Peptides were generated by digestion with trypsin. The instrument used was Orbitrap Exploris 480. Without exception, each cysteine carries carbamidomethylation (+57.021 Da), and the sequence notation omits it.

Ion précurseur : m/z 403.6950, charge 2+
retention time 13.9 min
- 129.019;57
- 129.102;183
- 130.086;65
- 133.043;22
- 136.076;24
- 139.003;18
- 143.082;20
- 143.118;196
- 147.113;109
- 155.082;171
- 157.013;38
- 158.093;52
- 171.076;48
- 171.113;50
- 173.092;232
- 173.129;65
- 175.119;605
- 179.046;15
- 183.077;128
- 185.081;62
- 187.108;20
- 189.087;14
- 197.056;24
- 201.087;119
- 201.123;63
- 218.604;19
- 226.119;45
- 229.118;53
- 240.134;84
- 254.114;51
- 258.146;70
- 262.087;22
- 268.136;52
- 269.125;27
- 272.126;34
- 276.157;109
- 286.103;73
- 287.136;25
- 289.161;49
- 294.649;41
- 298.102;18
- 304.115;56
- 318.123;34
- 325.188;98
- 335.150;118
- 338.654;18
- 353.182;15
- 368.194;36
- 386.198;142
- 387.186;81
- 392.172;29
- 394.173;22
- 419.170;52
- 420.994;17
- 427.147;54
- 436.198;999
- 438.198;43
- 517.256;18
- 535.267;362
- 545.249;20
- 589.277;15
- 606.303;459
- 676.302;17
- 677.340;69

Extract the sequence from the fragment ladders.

Precursor m/z = 403.6950, charge = 2+, neutral mass = 805.375 Da.

y-ion ladder, read starting at the C-terminus, from H2O plus a proton (19.018):
y1 175.119: +156.101 = R
y2 335.150: +160.031 = C(+57.02)
y3 436.198: +101.048 = T
y4 535.267: +99.069 = V
y5 606.303: +71.036 = A
y6 677.340: +71.037 = A
The last y ion falls 129.04 short of MH+, which corresponds to E

b-ion ladder, read starting at the N-terminus, from a single proton (1.007):
b2 201.087: +200.080 = a gap that fits A + E (order open)
b3 272.126: +71.039 = A

The matched sequence, EAAVTCR, has a theoretical mass of 805.375 Da.

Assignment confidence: secure, 99%
Peak identities: 175.12 y1, 335.15 y2, 436.20 y3, 535.27 y4, 268.14 y4 2+, 606.30 y5, 677.34 y6, 201.09 b2, 272.13 b3, 158.09 y1-NH3, 318.12 y2-NH3, 419.17 y3-NH3, 517.26 y4-H2O, 589.28 y5-NH3, 294.65 y5-H2O 2+, 183.08 b2-H2O, 254.11 b3-H2O, 353.18 b4-H2O, 173.09 a2, 143.08 internal-AA, 143.12 internal-AV-CO, 171.11 internal-AV, 173.13 internal-VT-CO, 201.12 internal-VT, 262.09 internal-TC, 133.04 imm(C(cam))